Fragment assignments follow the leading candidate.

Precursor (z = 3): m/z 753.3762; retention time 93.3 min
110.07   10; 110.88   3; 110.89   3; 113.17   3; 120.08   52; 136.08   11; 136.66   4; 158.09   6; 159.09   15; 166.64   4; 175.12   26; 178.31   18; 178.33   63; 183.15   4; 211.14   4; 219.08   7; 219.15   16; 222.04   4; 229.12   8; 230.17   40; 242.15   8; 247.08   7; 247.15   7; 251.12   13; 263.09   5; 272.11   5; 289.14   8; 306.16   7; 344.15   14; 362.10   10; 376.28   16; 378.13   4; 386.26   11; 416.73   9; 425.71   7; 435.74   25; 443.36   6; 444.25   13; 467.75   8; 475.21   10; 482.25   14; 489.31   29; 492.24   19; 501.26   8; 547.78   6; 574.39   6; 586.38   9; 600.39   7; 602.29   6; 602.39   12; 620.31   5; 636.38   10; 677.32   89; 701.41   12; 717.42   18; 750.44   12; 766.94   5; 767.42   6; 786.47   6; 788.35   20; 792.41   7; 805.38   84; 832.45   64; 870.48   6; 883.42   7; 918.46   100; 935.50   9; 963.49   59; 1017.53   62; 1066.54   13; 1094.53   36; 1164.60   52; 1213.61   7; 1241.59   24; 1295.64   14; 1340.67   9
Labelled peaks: 175.12 y1 +R | 306.16 y2 +M | 492.24 y3 +W | 620.31 y4 +Q | 677.32 y5 +G | 805.38 y6 +Q | 918.46 y7 +L | 1017.53 y8 +V | 1164.60 y9 +F | 1295.64 y10 +M | 489.31 b2 +MK(+229.16) | 602.39 b3 +I | 717.42 b4 +D | 832.45 b5 +D | 416.73 b5^2 | 963.49 b6 +M | 482.25 b6^2 | 1094.53 b7 +M | 547.78 b7^2 | 1241.59 b8 +F | 1340.67 b9 +V | 158.09 y1-NH3 | 289.14 y2-NH3 | 475.21 y3-NH3 | 602.29 y4-H2O | 788.35 y6-NH3 | 574.39 a3 | 935.50 a6 | 1066.54 a7 | 1213.61 a8 | 219.08 internal DM-CO | 219.15 internal FV-CO | 229.12 internal ID | 242.15 internal LQ | 247.08 internal DM | 247.15 internal FV | 263.09 internal MM | 344.15 internal IDD | 362.10 internal DDM | 586.38 internal K(+229.16)ID | 701.41 internal K(+229.16)IDD | 120.08 F immonium | 159.09 W immonium | 230.17 cleaved tag
Proposed peptides: {"MK(+229.16)IDDMMFVLQGQWMR": 0.99}
Modifications: a TMT 6/10/11-plex tag on K2
Chemical formula: C97[13C]4H161N24[15N]O25S4
Matched intensity: 77%
Bonds covered: 14 of 15
Protein: Cytochrome b-c1 complex subunit 1, mitochondrial (UQCRC1, P31930)
Stretches of unproven order: M1-K2

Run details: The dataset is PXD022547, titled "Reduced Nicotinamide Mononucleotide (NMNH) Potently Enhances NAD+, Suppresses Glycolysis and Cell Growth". Derived from Homo sapiens. Sample conditions: material: cultured cells. The digesting enzyme was trypsin. Mass spectrometer Orbitrap Fusion Lumos, fragmentation HCD.